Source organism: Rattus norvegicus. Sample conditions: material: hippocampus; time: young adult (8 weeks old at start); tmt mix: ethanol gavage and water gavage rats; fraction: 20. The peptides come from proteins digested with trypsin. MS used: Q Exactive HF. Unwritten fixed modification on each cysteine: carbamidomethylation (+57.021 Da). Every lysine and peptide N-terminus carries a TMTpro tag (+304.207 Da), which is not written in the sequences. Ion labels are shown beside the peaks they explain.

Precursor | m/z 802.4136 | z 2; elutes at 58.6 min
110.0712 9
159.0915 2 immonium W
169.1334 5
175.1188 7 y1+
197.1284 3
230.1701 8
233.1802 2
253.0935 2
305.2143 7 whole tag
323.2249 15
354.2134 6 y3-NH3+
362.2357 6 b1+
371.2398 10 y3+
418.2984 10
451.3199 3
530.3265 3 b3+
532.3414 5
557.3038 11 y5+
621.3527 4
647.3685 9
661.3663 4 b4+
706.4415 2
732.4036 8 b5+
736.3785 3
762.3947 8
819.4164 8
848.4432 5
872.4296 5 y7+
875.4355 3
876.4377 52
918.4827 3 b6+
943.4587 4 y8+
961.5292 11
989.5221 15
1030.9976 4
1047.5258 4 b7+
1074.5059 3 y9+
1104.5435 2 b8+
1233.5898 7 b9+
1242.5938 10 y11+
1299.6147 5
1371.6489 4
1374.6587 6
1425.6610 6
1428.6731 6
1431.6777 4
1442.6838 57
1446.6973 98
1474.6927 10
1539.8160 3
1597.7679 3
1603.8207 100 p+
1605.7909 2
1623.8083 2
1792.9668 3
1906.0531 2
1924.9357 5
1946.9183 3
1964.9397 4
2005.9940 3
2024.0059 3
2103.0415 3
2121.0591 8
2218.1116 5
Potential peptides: {"GPAMAWEGEPVR": 0.90}
Theoretical neutral mass: 1602.8149 Da; Matched intensity: 32%; Precursor neutral mass: 1602.813 Da